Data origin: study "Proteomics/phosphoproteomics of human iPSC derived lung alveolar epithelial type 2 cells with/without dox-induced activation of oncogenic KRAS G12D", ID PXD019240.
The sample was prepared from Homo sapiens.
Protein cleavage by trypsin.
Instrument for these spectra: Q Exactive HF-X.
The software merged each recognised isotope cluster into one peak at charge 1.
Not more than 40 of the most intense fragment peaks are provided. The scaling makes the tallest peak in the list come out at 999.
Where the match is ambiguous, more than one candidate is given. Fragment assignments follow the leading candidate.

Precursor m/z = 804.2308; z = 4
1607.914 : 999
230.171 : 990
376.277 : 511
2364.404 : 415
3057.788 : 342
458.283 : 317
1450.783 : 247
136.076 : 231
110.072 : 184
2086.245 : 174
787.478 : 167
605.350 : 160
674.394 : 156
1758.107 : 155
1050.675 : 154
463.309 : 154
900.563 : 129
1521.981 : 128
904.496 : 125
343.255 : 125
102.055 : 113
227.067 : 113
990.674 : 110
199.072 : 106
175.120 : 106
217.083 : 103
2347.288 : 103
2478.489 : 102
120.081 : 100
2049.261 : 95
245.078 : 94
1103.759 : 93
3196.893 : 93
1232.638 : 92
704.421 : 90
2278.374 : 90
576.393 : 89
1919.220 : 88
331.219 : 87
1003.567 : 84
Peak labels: 376.277 [y1+]; 1050.675 [y5+]; 1521.981 [y7+]; 1758.107 [y9+]; 2086.245 [y12+]; 331.219 [b1+]; 674.394 [b4+]; 787.478 [b5+]; 900.563 [b6+]; 102.055 [immonium E]; 110.072 [immonium H]; 136.076 [immonium Y]; 230.171 [tag ion]
Top hit: (+229.16)-TLTELILDAQEHVK(+229.16)NPYK(+229.16)GK(+229.16)
Est. probability: 0.90
Not ruled out: none
Backbone bonds with an ion: 9 of 19 | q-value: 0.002 | Protein match: Nucleolar transcription factor 1 (UBTF, P17480) | Protein positions: 84-103 | Species: Homo sapiens | Order taken from the database: L2-E4, L7-D8, A9-E11, H12-V13, K14-N15, P16-G19